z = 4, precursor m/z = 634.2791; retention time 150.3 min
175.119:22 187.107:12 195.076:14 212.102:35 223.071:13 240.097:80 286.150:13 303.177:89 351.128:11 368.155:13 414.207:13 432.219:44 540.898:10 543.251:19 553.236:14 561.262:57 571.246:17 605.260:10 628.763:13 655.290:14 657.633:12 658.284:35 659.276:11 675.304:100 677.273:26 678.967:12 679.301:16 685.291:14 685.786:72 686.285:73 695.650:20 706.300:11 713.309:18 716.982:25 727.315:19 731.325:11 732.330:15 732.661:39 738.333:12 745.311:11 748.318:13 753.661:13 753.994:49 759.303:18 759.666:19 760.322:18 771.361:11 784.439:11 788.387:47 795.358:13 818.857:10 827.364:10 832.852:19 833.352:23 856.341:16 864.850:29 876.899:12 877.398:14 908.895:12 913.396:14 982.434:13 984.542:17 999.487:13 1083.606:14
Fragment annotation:
y5: 675.304
y2: 303.177
b2-18: 240.097
y4: 561.262
y6: 788.387
y3: 432.219
y5-17: 658.284
internal-PN: 212.102
y1: 175.119
y4-18: 543.251
b5: 571.246
y14-64^2 M+1: 877.398
b5-18: 553.236
b3-18: 368.155
y3-18: 414.207
y15^2: 982.434
y2-17: 286.150
y8: 999.487
y13-64^2: 795.358
y14^2: 908.895
y14-64^2: 876.899
y6-17: 771.361
y13^2: 827.364
y13-17^2: 818.857
Possible identities:
* EQQNAFYEILNM[Oxidation]PNLNEEQR and a calcium ion in place of two protons (+37.947 Da), position not fixed by the fragments | very likely, 90%
Protein: Immunoglobulin G-binding protein A (spa, P38507) | Protein positions: 161-180 | Taxon: Staphylococcus aureus | Observed mass: 2533.087 Da

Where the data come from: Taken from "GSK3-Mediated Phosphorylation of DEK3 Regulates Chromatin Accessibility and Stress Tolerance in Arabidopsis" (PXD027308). The origin of the sample is Arabidopsis thaliana. Conditions of this sample: material: seedling nuclei; time: 10 days old; genotype: DEK3 T313D-GFP (phospho-mimic); treatment: GFP immunoprecipitation; extract: anti-GFP pull-down of cross-linked nuclear extract. The digestion used trypsin. The mass spectrometer used was Q Exactive, with HCD as the fragmentation method.